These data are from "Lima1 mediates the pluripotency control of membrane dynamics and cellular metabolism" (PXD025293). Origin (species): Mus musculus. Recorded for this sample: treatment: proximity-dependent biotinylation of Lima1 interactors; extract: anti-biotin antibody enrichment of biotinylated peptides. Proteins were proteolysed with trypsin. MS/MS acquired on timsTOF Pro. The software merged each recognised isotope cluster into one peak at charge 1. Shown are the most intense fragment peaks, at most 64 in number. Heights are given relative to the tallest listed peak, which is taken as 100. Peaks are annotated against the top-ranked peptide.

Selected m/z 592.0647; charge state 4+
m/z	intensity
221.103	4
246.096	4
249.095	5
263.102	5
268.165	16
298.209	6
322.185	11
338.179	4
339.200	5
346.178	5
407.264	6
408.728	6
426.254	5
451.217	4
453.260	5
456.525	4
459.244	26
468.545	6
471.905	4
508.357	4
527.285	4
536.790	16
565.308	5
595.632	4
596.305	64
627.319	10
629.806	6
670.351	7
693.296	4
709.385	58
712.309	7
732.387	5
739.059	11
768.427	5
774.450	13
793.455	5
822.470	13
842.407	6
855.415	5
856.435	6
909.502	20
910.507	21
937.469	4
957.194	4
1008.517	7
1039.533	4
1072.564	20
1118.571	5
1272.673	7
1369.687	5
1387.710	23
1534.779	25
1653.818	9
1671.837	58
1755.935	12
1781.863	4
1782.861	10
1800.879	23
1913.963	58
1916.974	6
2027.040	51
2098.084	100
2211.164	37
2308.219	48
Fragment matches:
263.102  internal-FD
268.165  b3
322.185  y2
339.200  b4
451.217  internal-TVYS
459.244  y3
536.790  y8^2+
596.305  y4
709.385  y5
822.470  y6
909.502  y7
910.507  y7 13C
1072.564  y8
1272.673  y10
1369.687  y11-18
1387.710  y11
1534.779  y12
1653.818  y13-18
1671.837  y13
1782.861  y14-18
1800.879  y14
1913.963  y15
2027.040  y16
2098.084  y17
2211.164  y18
2308.219  y19
Best hit: GPLAILEHFDTVYSILHHFR 0.99
Theoretical neutral mass: 2364.2379 Da | Matched intensity: 77% | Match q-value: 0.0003 | Precursor neutral mass: 2364.230 Da | Termini: one end was not made by the enzyme | Order not fixed by the main ion series: T11-V12, F19-R20